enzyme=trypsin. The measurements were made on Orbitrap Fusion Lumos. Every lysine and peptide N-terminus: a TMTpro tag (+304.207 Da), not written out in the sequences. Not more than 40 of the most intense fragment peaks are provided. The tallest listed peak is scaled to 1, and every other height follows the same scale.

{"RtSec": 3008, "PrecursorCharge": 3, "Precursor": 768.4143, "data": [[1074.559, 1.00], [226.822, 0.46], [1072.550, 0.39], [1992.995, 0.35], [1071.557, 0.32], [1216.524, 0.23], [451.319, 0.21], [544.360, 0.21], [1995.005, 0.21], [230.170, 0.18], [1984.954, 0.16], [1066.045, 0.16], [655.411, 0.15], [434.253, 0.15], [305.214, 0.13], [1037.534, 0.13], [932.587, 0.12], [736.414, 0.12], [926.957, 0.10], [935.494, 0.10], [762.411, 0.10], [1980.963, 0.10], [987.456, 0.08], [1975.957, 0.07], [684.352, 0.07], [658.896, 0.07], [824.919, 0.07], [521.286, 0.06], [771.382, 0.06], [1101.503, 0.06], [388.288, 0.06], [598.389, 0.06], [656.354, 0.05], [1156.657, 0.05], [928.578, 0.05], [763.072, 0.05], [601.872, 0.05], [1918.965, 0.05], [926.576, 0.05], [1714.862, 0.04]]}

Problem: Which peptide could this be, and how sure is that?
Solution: ESYSSENDKGFK
ID confidence: 0.99
Also possible: n/a

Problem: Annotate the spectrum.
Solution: y1+ at 451.319, y2+ at 598.389, y3+ at 655.411, y4++ at 544.360, y5++ at 601.872, y6++ at 658.896, y11++ at 935.494, b1+ at 434.253, b2+ at 521.286, b3+ at 684.352, b4+ at 771.382, b6+ at 987.456, b7+ at 1101.503, b8+ at 1216.524, b9++ at 824.919, b11++ at 926.957, a3+ at 656.354, prec-H2O+++ at 762.411, whole tag at 305.214

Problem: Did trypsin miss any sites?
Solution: Number missed: 1, directly after K9.